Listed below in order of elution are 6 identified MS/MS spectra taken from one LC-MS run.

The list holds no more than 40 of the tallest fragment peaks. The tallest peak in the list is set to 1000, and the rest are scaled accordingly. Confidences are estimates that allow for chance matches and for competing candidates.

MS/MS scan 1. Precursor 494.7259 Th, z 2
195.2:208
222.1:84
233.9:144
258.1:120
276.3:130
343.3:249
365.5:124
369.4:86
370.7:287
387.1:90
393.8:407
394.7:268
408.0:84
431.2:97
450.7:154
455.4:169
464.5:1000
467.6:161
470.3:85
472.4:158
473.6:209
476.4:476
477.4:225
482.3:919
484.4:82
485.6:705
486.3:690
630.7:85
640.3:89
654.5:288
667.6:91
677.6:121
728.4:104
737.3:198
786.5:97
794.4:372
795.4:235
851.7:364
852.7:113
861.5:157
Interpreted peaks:
485.6,precursor-H2O^2
794.4,y6
851.7,y7
795.4,y6 13C
195.2,b2
737.3,y5
852.7,y7 13C
640.3,y4 or b6
369.4,y5^2
Candidates:
1. HGGPQYC[+71.0371]R (prob. 0.90)
Protein match: Prostaglandin E synthase (PTGES, O14684)
Taxon: Homo sapiens
Precursor neutral mass: 987.437 Da

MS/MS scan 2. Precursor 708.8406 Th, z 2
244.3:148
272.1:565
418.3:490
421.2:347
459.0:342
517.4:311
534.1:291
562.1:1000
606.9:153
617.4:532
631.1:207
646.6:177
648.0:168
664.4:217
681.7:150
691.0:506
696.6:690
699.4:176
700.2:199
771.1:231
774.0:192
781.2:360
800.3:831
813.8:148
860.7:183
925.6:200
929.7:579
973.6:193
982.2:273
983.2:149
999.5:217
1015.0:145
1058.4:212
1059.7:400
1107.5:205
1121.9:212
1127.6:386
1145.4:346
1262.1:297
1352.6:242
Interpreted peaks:
800.3,y8
929.7,y9
272.1,b2
617.4,b5
418.3,y4
1145.4,y11
999.5,b9
1058.4,y10
699.4,y7
244.3,a2
Candidates:
1. PC[+71.0371]SEETPAISPSK (prob. 0.90)
Protein match: Isoform 2 of Deoxyuridine 5'-triphosphate nucleotidohydrolase, mitochondrial (DUT, P33316-2)
Taxon: Homo sapiens
Precursor neutral mass: 1415.667 Da

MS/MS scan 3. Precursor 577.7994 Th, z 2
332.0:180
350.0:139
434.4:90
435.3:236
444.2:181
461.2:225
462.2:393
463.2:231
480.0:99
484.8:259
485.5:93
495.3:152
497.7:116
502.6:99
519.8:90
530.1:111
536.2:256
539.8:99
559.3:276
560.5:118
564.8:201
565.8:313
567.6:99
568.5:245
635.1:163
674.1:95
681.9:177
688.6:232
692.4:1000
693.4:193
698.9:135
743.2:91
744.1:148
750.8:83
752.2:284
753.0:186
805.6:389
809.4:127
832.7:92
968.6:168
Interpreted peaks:
692.4,y6
805.6,y7
484.8,y8^2
536.2,y4
435.3,a4
693.4,y6 13C
332.0,b3-H2O
968.6,y8
350.0,b3
Candidates:
1. VSYIGVC[+71.0371]QSK (prob. 0.90)
Protein match: OCIA domain-containing protein 2 (OCIAD2, Q56VL3)
Taxon: Homo sapiens
Precursor neutral mass: 1153.584 Da

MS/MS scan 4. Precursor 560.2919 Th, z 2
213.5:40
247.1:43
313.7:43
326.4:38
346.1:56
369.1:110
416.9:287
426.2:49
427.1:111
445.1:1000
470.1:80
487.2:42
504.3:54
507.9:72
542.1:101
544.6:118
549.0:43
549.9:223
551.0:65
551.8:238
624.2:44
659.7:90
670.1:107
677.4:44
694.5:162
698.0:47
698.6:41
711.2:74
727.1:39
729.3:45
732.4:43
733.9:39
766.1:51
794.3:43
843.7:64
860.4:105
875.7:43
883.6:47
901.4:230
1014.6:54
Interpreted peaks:
901.4,b8
427.1,b4
542.1,b5
1014.6,b9
794.3,y7
Candidates:
1. IVITDC[+71.0371]GQLS (prob. 0.90)
Protein match: Peptidyl-prolyl cis-trans isomerase F, mitochondrial (PPIF, P30405)
Taxon: Homo sapiens
Precursor neutral mass: 1118.569 Da

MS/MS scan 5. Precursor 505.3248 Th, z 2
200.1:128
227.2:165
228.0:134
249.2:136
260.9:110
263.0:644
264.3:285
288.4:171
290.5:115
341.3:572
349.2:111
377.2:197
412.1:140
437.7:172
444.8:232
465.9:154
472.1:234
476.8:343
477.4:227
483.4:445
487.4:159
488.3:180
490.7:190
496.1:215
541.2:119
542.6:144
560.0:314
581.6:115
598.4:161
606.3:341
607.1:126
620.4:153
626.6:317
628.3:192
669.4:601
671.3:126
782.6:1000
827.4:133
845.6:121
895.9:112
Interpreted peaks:
782.6,y8
669.4,y7
341.3,b3
483.4,b5
264.3,y5^2
598.4,y6
620.4,b7-NH3
200.1,a2
845.6,b9-H2O
Candidates:
1. NILAAPGILK (prob. 0.99)
Modifications: none
Theoretical neutral mass: 1008.6332 Da
Mass error: +1.9 ppm
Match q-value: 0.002
Protein match: Dual specificity protein phosphatase 22 (DUSP22, Q9NRW4)
Taxon: Homo sapiens
Precursor neutral mass: 1008.635 Da

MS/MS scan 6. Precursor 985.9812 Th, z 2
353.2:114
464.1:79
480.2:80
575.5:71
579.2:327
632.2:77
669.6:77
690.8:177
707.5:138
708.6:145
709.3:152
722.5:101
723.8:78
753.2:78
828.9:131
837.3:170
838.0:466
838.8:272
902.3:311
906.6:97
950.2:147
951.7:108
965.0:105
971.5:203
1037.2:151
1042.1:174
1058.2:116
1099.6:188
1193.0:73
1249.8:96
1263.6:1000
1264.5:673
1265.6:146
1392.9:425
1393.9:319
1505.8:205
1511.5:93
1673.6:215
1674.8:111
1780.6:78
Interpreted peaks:
1263.6,y12
1264.5,y12 13C
1392.9,y13
579.2,b6
1393.9,y13 13C
902.3,y17^2
1673.6,y16
1505.8,y14
837.3,y8
1037.2,y10
950.2,y9
1674.8,y16 13C
722.5,y7
753.2,y14^2
632.2,y12^2
Candidates:
1. APEPALEPESLDFSGAGQR (prob. 0.99)
Modifications: none
Theoretical neutral mass: 1969.9381 Da
Mass error: +4.9 ppm
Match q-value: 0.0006
Protein match: Neuropeptide W (NPW, Q8N729)
Taxon: Homo sapiens
Precursor neutral mass: 1969.948 Da

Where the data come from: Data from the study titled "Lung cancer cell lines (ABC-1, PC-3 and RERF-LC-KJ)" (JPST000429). The sample comes from Homo sapiens. The sample: strain: RERF-LC-KJ; material: cells; health: lung adenocarcinoma. Proteins were cut into peptides with trypsin. Instrument and fragmentation method: LTQ Orbitrap, CID. Fragment m/z values are accurate only to about 0.5.